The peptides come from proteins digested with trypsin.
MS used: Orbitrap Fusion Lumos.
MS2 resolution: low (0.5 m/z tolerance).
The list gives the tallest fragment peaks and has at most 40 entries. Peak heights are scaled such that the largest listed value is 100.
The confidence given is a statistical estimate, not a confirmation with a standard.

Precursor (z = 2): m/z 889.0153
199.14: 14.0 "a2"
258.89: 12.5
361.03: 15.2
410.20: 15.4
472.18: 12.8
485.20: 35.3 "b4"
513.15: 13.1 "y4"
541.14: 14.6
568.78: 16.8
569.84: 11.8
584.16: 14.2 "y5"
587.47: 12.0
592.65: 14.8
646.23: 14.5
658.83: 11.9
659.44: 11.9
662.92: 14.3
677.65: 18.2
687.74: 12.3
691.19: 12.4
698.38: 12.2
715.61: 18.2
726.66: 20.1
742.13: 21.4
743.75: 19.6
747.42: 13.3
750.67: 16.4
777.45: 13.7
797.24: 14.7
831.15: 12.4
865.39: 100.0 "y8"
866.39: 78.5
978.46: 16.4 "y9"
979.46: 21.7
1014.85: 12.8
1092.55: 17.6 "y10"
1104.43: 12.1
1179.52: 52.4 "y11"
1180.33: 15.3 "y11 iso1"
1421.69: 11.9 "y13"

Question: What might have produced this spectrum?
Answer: LLEEISNLPAIAQLPR (0.99)

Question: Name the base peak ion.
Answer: The signal at m/z 865.39 is annotated y8: the last 8 residues (PAIAQLPR), charge 1+.

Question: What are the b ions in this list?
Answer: b4.

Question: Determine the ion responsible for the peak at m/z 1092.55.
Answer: m/z 1092.55 = y10; the last 10 residues (NLPAIAQLPR), charge 1+.

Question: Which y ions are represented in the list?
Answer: y4, y5, y8, y9, y10, y11 and y13.